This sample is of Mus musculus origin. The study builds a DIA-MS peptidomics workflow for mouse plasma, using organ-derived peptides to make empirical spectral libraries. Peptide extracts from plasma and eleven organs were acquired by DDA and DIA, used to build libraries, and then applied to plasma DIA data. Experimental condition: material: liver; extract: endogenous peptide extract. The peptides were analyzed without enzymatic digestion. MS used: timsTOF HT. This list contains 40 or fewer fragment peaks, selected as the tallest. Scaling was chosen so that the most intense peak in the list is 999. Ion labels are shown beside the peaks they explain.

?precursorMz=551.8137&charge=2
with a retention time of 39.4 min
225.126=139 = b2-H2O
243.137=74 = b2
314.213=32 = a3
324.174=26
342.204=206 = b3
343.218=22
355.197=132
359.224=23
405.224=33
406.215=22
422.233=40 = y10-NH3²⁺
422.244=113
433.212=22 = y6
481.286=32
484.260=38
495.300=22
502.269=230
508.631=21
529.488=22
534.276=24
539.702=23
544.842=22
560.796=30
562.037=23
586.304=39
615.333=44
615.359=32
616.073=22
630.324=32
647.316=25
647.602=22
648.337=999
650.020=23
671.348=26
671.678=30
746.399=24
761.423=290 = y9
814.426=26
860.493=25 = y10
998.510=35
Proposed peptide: LEVTKVGGAASA
ID confidence: very likely
Alternative assignments: none found
Chemical formula: C47H83N13O17; Theoretical neutral mass: 1101.6030 Da; Error: +8.9 ppm; Cleavages seen: 3 of 11; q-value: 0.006; Protein's organism: Mus musculus; Order not shown by the fragments: L1-E2, T4-V6, G7-A12